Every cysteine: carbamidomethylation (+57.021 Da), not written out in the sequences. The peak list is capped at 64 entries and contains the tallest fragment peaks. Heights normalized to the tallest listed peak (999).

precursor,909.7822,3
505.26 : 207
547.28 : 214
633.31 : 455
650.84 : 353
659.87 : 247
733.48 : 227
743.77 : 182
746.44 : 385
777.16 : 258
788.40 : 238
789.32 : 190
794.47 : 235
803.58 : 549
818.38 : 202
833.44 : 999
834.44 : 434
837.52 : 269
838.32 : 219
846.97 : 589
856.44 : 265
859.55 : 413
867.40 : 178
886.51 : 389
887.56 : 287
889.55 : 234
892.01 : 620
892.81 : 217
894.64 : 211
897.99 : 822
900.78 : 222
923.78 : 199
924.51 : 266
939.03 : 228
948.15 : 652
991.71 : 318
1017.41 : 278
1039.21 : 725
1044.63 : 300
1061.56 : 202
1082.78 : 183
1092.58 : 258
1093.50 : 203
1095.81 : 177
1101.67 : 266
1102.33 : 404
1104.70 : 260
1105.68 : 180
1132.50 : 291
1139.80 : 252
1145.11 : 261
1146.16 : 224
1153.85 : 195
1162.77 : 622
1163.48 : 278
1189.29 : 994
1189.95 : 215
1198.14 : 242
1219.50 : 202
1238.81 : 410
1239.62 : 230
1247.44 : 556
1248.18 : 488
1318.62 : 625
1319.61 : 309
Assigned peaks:
m/z 505.26: y5
m/z 633.31: y6
m/z 650.84: b13-H2O^2+
m/z 659.87: b13^2+
m/z 733.48: b14^2+
m/z 746.44: y7
m/z 777.16: b15^2+
m/z 803.58: b16-H2O^2+
m/z 818.38: b8
m/z 833.44: y8
m/z 834.44: y8 13C
m/z 846.97: b17-H2O^2+
m/z 939.03: b19-H2O^2+
m/z 948.15: b19^2+
m/z 991.71: b20^2+
m/z 1039.21: b21-H2O^2+
m/z 1061.56: b10
m/z 1104.70: y11
m/z 1105.68: y11 13C
m/z 1132.50: b11
m/z 1162.77: b23^2+
m/z 1189.29: b24-H2O^2+
m/z 1198.14: b24^2+
m/z 1219.50: b12
m/z 1238.81: b25-H2O^2+
m/z 1247.44: b25^2+
m/z 1318.62: b13
m/z 1319.61: b13 13C
Top hit: VSSSAEEQNEASVFSASLASLQTAVSK (prob. 0.90)
Modifications: none | Mass error: +0.0 ppm | Intensity explained: 54% | Species: Ceratopteris richardii | Measured neutral mass: 2726.325 Da

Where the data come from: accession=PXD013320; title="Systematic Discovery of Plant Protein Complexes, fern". The sample was sourced from Ceratopteris richardii. Sample details: run type: fraction series; material: frond extract; extract: native extract, size exclusion chromatography. Protease used: trypsin. Source instrument: Orbitrap Fusion. Fragment masses are of low resolution, good to about 0.5 m/z.